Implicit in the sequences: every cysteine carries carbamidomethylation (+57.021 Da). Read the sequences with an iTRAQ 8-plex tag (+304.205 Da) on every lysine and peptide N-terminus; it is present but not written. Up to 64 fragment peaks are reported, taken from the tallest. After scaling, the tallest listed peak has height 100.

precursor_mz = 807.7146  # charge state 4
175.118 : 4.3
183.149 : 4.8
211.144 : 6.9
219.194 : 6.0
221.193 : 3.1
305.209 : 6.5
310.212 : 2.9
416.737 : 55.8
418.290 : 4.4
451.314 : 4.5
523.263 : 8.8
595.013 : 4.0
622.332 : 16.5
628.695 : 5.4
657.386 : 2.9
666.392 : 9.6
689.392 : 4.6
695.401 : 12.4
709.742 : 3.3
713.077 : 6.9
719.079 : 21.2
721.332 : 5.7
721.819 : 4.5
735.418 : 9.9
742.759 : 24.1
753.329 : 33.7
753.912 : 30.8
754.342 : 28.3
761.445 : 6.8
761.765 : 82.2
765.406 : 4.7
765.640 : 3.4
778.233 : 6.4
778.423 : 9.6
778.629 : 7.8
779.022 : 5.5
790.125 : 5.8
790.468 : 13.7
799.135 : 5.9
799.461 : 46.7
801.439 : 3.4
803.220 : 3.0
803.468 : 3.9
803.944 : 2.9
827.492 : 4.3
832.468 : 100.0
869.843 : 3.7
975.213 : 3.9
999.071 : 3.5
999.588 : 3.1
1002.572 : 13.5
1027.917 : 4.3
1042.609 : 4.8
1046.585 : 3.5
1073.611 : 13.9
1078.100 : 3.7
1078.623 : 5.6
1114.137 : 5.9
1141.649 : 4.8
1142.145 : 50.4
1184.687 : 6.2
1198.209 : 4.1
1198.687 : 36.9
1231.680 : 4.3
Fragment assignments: {"175.12": "y1", "523.26": "y4", "622.33": "y5", "735.42": "y6", "832.47": "y7", "416.74": "y7++", "1002.57": "y9", "1073.61": "y10", "1231.68": "y12", "827.49": "b9++", "595.01": "b10+++", "628.70": "b11+++", "999.07": "b12++", "666.39": "b12+++", "1042.61": "b13++", "695.40": "b13+++", "1078.10": "b14++", "719.08": "b14+++", "742.76": "b15+++", "1142.15": "b16++", "761.77": "b16+++", "1198.69": "b17++", "799.46": "b17+++", "657.39": "b3-NH3", "803.22": "prec-H2O++++", "803.47": "prec-NH3++++", "183.15": "int(LP-CO)", "211.14": "int(LP)", "310.21": "int(PLV)", "305.21": "tag ion"}
Assignment: NRVLGTFEKETLSAAGLPLVANYR
Confidence: secure, 99%
Modified residues: only the fixed ones | Calculated mass: 3226.8288 Da | Cleavages seen: 13 of 23 | From protein: Uncharacterized protein (PTTT1_LOCUS10866, A0A8J9X0C9) | Position in protein: 93-116 | Residues whose order the peaks leave open: N1-K9, A21-Y23

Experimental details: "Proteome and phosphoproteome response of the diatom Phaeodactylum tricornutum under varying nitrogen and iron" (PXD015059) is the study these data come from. Sample from Phaeodactylum tricornutum. The sample: material: cells. The digesting enzyme was trypsin. The experiment used LTQ Orbitrap Velos as its mass spectrometer.